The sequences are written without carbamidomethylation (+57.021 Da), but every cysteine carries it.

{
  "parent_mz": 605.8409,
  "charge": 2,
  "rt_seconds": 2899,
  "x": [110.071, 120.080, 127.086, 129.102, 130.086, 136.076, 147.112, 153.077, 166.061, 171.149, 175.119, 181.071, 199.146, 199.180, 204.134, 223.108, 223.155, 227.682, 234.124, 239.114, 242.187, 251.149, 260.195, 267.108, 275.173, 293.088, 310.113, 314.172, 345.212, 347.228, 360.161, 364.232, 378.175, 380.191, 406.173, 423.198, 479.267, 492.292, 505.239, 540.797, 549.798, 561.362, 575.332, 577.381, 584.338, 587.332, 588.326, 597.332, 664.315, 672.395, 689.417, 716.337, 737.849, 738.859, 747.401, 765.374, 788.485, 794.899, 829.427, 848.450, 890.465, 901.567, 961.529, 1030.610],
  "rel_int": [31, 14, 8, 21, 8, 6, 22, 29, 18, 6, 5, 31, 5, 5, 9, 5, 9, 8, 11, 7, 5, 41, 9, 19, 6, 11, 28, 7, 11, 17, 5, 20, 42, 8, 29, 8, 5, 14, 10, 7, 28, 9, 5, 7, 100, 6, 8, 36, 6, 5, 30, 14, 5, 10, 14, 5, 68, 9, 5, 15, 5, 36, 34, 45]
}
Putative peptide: (carb)-HEIVQTLSLK
Est. probability: 0.90
Elemental formula: C53H91N15O17; Calculated mass: 1209.6717 Da; Intensity explained: 42%; Bonds covered: 8 of 9; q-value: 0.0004; Measured neutral mass: 1209.667 Da; Order taken from the database: T6-L7
Identified fragments:
m/z 110.071: Imm-H
m/z 129.102: y1-H2O+
m/z 130.086: y1-NH3+
m/z 147.112: y1+
m/z 153.077: a1+
m/z 181.071: b1+
m/z 242.187: y2-H2O+
m/z 260.195: y2+
m/z 310.113: b2+
m/z 345.212: y6++
m/z 347.228: y3+
m/z 423.198: b3+
m/z 561.362: y5+
m/z 597.332: prec-NH3++
m/z 672.395: y6-NH3+
m/z 689.417: y6+
m/z 788.485: y7+
m/z 901.567: y8+
m/z 1030.610: y9+

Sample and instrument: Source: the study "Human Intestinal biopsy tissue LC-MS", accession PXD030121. The sample originates from Homo sapiens. The proteins underwent trypsin digestion. Fragmentation by HCD; spectra measured on Orbitrap Exploris 480.